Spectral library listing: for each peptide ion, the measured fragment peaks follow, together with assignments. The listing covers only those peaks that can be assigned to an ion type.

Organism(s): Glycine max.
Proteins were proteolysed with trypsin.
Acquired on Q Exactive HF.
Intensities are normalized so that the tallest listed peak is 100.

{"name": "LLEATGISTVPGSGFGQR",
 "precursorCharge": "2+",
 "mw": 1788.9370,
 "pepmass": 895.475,
 "msms": [[175.119,5,"y1"],[199.180,21,"a2"],[227.175,22,"b2"],[243.133,7,"LE internal"],[272.160,3,"TGI internal"],[314.170,7,"LEA internal"],[343.198,3,"ATGI internal"],[356.218,11,"b3"],[360.200,3,"y3"],[415.220,4,"LEAT internal"],[427.258,4,"b4"],[557.332,3,"a6"],[564.292,3,"y5"],[567.315,8,"b6-H2O"],[585.322,10,"b6"],[651.323,3,"y6"],[680.398,4,"b7-H2O"],[698.410,4,"b7"],[788.366,10,"y8-NH3"],[805.394,100,"y8"],[904.463,13,"y9"],[1005.510,16,"y10"],[1092.542,52,"y11"],[1205.613,9,"y12"],[1262.646,25,"y13"],[1363.694,15,"y14"],[1434.727,6,"y15"],[1563.778,4,"y16"]]}
Match confidence: 99%

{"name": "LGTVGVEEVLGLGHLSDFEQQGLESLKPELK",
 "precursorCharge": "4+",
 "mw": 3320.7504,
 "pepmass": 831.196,
 "msms": [[229.118,9,"VE internal"],[240.133,13,"GTV-H2O internal"],[254.149,53,"b3-H2O"],[258.145,8,"GTV internal"],[259.091,19,"EE internal"],[260.196,33,"y2"],[272.159,45,"b3"],[286.139,10,"GVE internal"],[340.187,14,"PEL internal"],[343.233,12,"a4"],[353.217,19,"b4-H2O"],[358.159,19,"VEE internal"],[371.228,9,"b4"],[410.241,11,"b5-H2O"],[415.181,20,"GVEE internal"],[486.293,100,"y4"],[509.307,12,"b6-H2O"],[614.386,27,"y5"],[727.469,9,"y6"],[814.501,31,"y7"],[943.543,37,"y8"],[1056.631,12,"y9"],[1069.533,9,"y19-NH3²⁺"],[1078.052,9,"y19²⁺"],[1113.648,49,"y10"],[1163.105,18,"y21²⁺"],[1219.654,10,"y22²⁺"],[1220.146,18,"y22²⁺ isotope"],[1224.685,12,"b13"],[1241.708,13,"y11"]]}
Match confidence: 99%

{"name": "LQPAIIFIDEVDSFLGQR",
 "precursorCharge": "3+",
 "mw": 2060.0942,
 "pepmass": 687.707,
 "msms": [[143.117,12,"LG-CO internal"],[169.096,58,"PA internal"],[171.112,12,"LG internal"],[175.118,20,"y1"],[225.123,12,"b2-NH3"],[233.164,15,"IF-CO internal"],[242.149,25,"b2"],[245.076,19,"DE internal"],[261.159,25,"IF internal"],[282.181,100,"PAI internal"],[318.181,14,"FLG internal"],[360.199,67,"y3"],[395.266,17,"PAII internal"],[473.287,56,"y4"],[542.335,44,"PAIIF internal"],[620.353,22,"y5"],[707.386,75,"y6"],[822.405,87,"y7"],[921.480,20,"y8"],[1165.546,49,"y10"]]}
Match confidence: 99%

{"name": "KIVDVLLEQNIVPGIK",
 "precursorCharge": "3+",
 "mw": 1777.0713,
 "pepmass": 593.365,
 "msms": [[129.102,10,"y1-H2O"],[130.086,3,"y1-NH3"],[147.113,6,"y1"],[155.081,12,"PG internal"],[200.139,5,"NI-CO internal"],[228.135,4,"NI internal"],[243.108,4,"QN internal"],[243.133,5,"LE internal"],[260.196,4,"y2"],[268.165,9,"PGI internal"],[314.170,5,"VDV internal"],[317.218,7,"y3"],[328.186,5,"IVD internal"],[341.254,5,"b3"],[396.261,4,"y4-H2O"],[414.271,100,"y4"],[427.254,6,"IVDV internal"],[456.282,7,"b4"],[513.339,24,"y5"],[527.356,4,"a5"],[555.350,18,"b5"],[626.423,7,"y6"],[640.438,8,"a6"],[668.433,29,"b6"],[740.465,11,"y7"],[781.517,13,"b7"],[851.501,5,"y8-NH3"],[868.524,4,"y8"],[910.563,5,"b8"]]}
Match confidence: 99%

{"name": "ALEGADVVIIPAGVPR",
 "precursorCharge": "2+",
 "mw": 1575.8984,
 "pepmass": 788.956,
 "msms": [[157.133,34,"a2"],[185.128,33,"b2"],[187.071,6,"EG internal"],[243.134,5,"LE internal"],[255.145,13,"y2-NH3"],[258.109,8,"EGA internal"],[272.172,16,"y2"],[314.170,14,"b3"],[325.187,10,"PAGV internal"],[343.161,6,"GADV internal"],[371.193,7,"b4"],[373.135,18,"EGAD internal"],[442.227,10,"b5"],[539.246,7,"b6-H2O"],[557.253,14,"b6"],[579.326,8,"y6-NH3"],[596.351,100,"y6"],[628.330,5,"a7"],[638.317,5,"b7-H2O"],[656.324,14,"b7"],[709.434,50,"y7"],[755.398,8,"b8"],[822.519,90,"y8"],[921.587,95,"y9"],[1020.656,32,"y10"],[1135.683,41,"y11"],[1206.724,8,"y12"],[1263.741,25,"y13"],[1392.792,10,"y14"]]}
Match confidence: 99%